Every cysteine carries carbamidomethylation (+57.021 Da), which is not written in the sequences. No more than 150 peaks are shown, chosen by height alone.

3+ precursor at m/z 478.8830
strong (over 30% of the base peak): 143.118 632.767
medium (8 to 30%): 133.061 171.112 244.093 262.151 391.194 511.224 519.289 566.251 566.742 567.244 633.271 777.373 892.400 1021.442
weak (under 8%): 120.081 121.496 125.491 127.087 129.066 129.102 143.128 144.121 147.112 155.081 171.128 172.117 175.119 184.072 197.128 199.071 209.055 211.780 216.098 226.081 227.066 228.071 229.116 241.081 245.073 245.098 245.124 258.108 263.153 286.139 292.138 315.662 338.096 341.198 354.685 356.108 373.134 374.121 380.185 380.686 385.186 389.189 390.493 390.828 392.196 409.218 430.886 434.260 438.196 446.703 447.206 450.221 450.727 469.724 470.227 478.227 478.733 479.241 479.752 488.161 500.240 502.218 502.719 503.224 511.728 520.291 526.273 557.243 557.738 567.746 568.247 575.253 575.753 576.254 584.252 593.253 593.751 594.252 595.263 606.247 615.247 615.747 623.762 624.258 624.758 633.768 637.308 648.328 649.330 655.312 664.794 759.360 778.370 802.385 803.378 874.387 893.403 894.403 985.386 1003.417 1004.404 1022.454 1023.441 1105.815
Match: GIDQEDEEKESR, probability 99%
Modifications: none; Chemical formula: C56H91N17O27; Precursor mass error: +0.1 ppm; Intensity explained: 75%; Bond coverage: 10 of 11; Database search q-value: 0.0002; Observed mass: 1433.627 Da
Ions assigned: {"143.118": "a2", "144.121": "a2 iso1", "171.112": "b2", "172.117": "b2 iso1", "175.119": "y1", "216.098": "int. DQ-CO", "229.116": "int. ID", "244.093": "int. DQ", "245.098": "int. DQ iso1", "245.124": "y2-NH3", "258.108": "int. QE", "262.151": "y2", "263.153": "y2 iso1", "286.139": "b3", "315.662": "y5-H2O++", "356.108": "int. EDE-H2O", "373.134": "int. DQE", "374.121": "int. EDE", "380.185": "y6-H2O++", "380.686": "y6-H2O++ iso1", "389.189": "y6++", "391.194": "y3", "392.196": "y3 iso1", "446.703": "y7++", "447.206": "y7++ iso1", "488.161": "int. DQED", "502.218": "y8-H2O++", "502.719": "y8-H2O++ iso1", "503.224": "y8-H2O++ iso2", "511.224": "y8++", "511.728": "y8++ iso1", "519.289": "y4", "520.291": "y4 iso1", "566.251": "y9-H2O++", "566.742": "y9-NH3++", "567.244": "y9-NH3++ iso1", "567.746": "y9-NH3++ iso2", "568.247": "y9-NH3++ iso3", "575.253": "y9++", "575.753": "y9++ iso1", "576.254": "y9++ iso2", "623.762": "y10-H2O++", "624.258": "y10-H2O++ iso1", "624.758": "y10-H2O++ iso2", "632.767": "y10++", "633.271": "y10++ iso1", "633.768": "y10++ iso2", "648.328": "y5", "649.330": "y5 iso1", "759.360": "y6-H2O", "777.373": "y6", "778.370": "y6 iso1", "874.387": "y7-H2O", "892.400": "y7", "893.403": "y7 iso1", "894.403": "y7 iso2", "1021.442": "y8", "1022.454": "y8 iso1"}

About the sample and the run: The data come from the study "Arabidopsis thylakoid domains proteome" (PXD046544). Material from Arabidopsis thaliana was analysed. Experimental condition: strain: Col-0; genotype: wild type; material: thylakoid stroma lamellae fraction. Cleavage enzyme: trypsin. Peptides were fragmented with HCD and the spectra were recorded on Q Exactive.